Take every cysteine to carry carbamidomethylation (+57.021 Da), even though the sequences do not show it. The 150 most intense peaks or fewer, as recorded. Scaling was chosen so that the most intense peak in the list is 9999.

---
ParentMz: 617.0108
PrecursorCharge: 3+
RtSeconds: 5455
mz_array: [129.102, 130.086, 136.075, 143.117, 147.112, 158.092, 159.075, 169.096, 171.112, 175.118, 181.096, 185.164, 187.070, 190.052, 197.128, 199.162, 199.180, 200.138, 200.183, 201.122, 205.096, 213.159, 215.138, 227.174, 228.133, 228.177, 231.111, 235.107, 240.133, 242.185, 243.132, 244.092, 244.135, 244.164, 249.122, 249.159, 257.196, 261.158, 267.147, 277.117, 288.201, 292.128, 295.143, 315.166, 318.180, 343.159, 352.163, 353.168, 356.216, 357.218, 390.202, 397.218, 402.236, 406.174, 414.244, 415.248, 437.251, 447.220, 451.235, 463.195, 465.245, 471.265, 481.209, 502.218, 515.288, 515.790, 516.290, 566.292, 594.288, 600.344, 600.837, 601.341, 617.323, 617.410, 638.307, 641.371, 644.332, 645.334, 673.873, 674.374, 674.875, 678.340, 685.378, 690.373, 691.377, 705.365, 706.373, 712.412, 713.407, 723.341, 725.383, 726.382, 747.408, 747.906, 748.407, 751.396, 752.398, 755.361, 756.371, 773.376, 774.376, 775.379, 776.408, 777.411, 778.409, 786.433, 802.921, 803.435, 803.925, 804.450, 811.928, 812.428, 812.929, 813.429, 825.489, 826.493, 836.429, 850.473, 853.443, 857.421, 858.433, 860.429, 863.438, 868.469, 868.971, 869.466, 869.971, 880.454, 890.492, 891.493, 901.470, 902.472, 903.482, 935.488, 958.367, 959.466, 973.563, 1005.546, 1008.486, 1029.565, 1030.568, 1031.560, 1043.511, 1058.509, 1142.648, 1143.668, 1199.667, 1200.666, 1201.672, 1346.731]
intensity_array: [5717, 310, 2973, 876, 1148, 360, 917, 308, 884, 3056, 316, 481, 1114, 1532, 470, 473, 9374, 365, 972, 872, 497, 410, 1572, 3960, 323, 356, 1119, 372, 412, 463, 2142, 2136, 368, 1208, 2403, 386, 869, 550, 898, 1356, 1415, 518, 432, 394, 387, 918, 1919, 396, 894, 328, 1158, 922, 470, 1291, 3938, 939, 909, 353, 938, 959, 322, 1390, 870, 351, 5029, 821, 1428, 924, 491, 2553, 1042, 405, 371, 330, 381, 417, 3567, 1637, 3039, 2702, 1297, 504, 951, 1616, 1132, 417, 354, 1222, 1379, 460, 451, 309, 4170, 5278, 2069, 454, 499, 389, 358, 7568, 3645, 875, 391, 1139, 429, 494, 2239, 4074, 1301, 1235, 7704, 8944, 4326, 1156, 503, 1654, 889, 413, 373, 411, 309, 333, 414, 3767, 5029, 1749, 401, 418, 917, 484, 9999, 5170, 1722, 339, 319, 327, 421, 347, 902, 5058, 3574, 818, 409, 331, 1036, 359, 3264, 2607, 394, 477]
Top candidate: ILEFFGLKKEETPAAR [confident]
Theoretical neutral mass: 1848.0145 Da
Precursor mass error: -2.1 ppm
Intensity explained: 70%
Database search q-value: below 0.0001
Protein match: Protein disulfide-isomerase (MEDL_49254, A0A8S3TYR7)
Location: 297-312
Organism: Mytilus edulis
Residues whose order the peaks leave open: P13-A15
Assignments:
- 175.118: y1 +R
- 414.244: y4 +PAA
- 515.288: y5 +T
- 644.332: y6 +E
- 773.376: y7 +E
- 901.470: y8 +K
- 451.235: y8++
- 1029.565: y9 +K
- 1142.648: y10 +L
- 1199.667: y11 +G
- 600.344: y11++
- 1346.731: y12 +F
- 673.873: y12++
- 747.408: y13++ +F
- 811.928: y14++ +E
- 868.469: y15++ +L
- 227.174: b2 +IL
- 356.216: b3 +E
- 158.092: y1-NH3
- 397.218: y4-NH3
- 755.361: y7-H2O
- 802.921: y14-H2O++
- 199.180: a2
- 143.117: int. GL-CO
- 169.096: int. PA
- 171.112: int. GL
- 205.096: int. FG
- 215.138: int. LE-CO
- 240.133: int. PAA
- 242.185: int. LK
- 243.132: int. LE
- 249.122: int. EF-CO
- 257.196: int. KK
- 267.147: int. FF-CO
- 277.117: int. EF
- 295.143: int. FF
- 318.180: int. FGL
- 352.163: int. FFG
- 390.202: int. LEF
- 465.245: int. FFGL
- 481.209: int. EFFG
- 200.183: a2 M+1
- 228.177: b2 M+1
- 244.135: int. LE M+1
- 353.168: int. FFG M+1
- 357.218: b3 M+1
- 415.248: y4 M+1
- 516.290: y5 M+1
- 645.334: y6 M+1
- 674.374: y12++ M+1
- 674.875: y12++ M+2
- 747.906: y13++ M+1
- 748.407: y13++ M+2
- 756.371: y7-H2O M+1
- 774.376: y7 M+1
- 775.379: y7 M+2
- 812.428: y14++ M+1
- 812.929: y14++ M+2
- 813.429: y14++ M+3
- 868.971: y15++ M+1
- 869.466: y15++ M+2
- 869.971: y15++ M+3
- 902.472: y8 M+1
- 903.482: y8 M+2
- 1030.568: y9 M+1
- 1200.666: y11 M+1
- 1201.672: y11 M+2

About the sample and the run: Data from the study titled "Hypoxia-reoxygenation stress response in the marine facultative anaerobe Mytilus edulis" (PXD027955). The sample originates from Mytilus edulis. Conditions of this sample: material: digestive gland mitochondria; extract: phosphoprotein enrichment; treatment: hypoxia-reoxygenation (10 min anoxia, 15 min reoxygenation). Peptides were produced with trypsin as the protease. Note that the instrument was Q Exactive.